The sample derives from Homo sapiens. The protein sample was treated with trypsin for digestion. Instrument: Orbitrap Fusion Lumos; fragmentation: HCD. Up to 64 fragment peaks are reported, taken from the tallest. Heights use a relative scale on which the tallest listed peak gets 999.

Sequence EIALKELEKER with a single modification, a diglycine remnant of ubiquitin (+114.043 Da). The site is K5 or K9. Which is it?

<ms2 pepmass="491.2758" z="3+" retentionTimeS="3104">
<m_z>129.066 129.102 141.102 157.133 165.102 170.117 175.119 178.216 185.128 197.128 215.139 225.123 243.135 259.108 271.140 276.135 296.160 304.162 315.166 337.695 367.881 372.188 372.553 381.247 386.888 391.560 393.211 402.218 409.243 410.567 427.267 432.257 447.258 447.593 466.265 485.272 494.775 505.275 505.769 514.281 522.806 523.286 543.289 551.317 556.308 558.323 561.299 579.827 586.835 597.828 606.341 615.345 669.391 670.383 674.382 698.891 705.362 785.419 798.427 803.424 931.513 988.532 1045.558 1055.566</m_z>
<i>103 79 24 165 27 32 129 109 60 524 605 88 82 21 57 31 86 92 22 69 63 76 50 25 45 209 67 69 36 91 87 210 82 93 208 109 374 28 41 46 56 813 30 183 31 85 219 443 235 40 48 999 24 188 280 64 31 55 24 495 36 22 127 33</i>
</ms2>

With the modification at K5, the peptide reads EIALK(gg)ELEKER. There is a fit between y4 at 561.299, y5 at 674.382 and y6 at 803.424 and K5, and none between y4 at 561.299, y5 at 674.382 and y6 at 803.424 and K9.

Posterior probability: 99%
Peaks accounted for: y9^2 at 615.345; y7^2 at 523.286; a2 at 215.139; y6 at 803.424; y8^2 at 579.827; y5 at 674.382; y4 at 561.299; y3 at 432.257; internal IA-28 at 157.133; y1 at 175.119; y7 at 1045.558; p-18^3 at 485.272; y2 at 304.162; y9^3 at 410.567; b2-18 at 225.123; internal ALK(gg) at 427.267; b3-18 at 296.160; b7-18^2 at 447.258; b2 at 243.135; internal K(gg)E at 372.188; y5^2 at 337.695; y6^2 at 402.218; y6-18^2 at 393.211; internal IA at 185.128; y6-18 at 785.419; y9-18^2 at 606.341; y7-18^2 at 514.281; y8^3 at 386.888; b4-18 at 409.243; internal ALK(gg)E at 556.308; y4-18 at 543.289; b5 at 669.391; b6 at 798.427